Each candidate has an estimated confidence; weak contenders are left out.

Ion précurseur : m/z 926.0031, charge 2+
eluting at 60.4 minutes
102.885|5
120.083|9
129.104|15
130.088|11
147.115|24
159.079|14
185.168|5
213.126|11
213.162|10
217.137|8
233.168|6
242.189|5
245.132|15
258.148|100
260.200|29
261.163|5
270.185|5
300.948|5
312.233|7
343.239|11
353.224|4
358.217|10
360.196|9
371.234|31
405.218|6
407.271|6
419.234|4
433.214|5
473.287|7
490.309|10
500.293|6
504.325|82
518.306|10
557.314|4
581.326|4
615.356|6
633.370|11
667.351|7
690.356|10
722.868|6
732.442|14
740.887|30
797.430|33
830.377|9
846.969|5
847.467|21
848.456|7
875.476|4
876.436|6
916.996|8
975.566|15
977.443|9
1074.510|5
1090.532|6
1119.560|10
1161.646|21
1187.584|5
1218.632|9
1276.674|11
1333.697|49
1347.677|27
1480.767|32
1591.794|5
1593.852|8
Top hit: TGVLFGDWKDVEPFLK (confident)
Mods: none; Formula: C89H131N19O24; Theoretical neutral mass: 1849.9614 Da; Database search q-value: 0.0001; From protein: 2,3,4,5-tetrahydropyridine-2,6-dicarboxylate N-acetyltransferase (dapD, A0A2R8A1P9); Location: 44-59; Organism: Carnobacterium divergens; Precursor neutral mass: 1849.992 Da; Stretches of unproven order: none
Matched peaks: [(147.115, "y1"), (260.200, "y2"), (407.271, "y3"), (504.325, "y4"), (633.370, "y5"), (732.442, "y6"), (847.467, "y7"), (975.566, "y8"), (1161.646, "y9"), (581.326, "y9(2+)"), (1276.674, "y10"), (1333.697, "y11"), (667.351, "y11(2+)"), (1480.767, "y12"), (740.887, "y12(2+)"), (1593.852, "y13"), (797.430, "y13(2+)"), (846.969, "y14(2+)"), (875.476, "y15(2+)"), (159.079, "b2"), (258.148, "b3"), (371.234, "b4"), (518.306, "b5"), (690.356, "b7"), (876.436, "b8"), (1119.560, "b10"), (1218.632, "b11"), (1347.677, "b12"), (722.868, "b13(2+)"), (1591.794, "b14"), (129.104, "y1-18"), (130.088, "y1-17"), (242.189, "y2-18"), (615.356, "y5-18"), (353.224, "b4-18"), (500.293, "b5-18"), (557.314, "b6-18"), (343.239, "a4"), (490.309, "a5"), (916.996, "parent-18(2+)"), (185.168, "internal VL-28"), (213.162, "internal VL"), (217.137, "internal PF-28"), (233.168, "internal LF-28"), (245.132, "internal PF"), (261.163, "internal LF"), (270.185, "internal GVL"), (358.217, "internal PFL"), (433.214, "internal LFGD"), (120.083, "F immonium")]

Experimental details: The sample: material: bacterial cells; medium: meat simulation medium; time: exponential growth phase. Proteins were digested with trypsin. Which instrument and fragmentation? Q Exactive HF-X and HCD.